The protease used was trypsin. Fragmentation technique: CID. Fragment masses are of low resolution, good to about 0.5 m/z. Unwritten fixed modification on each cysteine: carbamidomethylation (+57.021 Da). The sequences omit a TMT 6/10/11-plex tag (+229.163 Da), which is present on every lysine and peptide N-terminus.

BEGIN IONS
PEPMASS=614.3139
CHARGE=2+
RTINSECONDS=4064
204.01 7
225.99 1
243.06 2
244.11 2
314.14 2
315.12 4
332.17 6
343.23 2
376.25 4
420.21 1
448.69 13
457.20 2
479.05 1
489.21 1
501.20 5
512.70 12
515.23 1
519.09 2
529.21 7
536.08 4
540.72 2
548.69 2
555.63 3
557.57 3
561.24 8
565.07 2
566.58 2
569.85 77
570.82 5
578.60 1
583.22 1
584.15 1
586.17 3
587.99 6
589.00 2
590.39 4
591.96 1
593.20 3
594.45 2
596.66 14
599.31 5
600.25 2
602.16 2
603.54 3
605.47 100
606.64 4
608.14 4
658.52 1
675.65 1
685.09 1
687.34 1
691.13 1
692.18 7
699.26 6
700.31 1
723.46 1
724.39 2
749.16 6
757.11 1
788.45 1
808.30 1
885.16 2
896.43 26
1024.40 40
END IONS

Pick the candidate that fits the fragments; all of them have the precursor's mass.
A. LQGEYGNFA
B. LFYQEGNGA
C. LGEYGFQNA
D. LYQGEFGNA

C, that is, LGEYGFQNA.

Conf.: 99%
Annotation: 605.47 prec-H2O^2, 1024.40 b7, 896.43 b6, 529.21 b3, 692.18 b4, 204.01 y2, 699.26 y6, 749.16 b5, 332.17 y3, 501.20 a3, 536.08 y5, 314.14 y3-H2O, 343.23 b1, 700.31 y6 iso1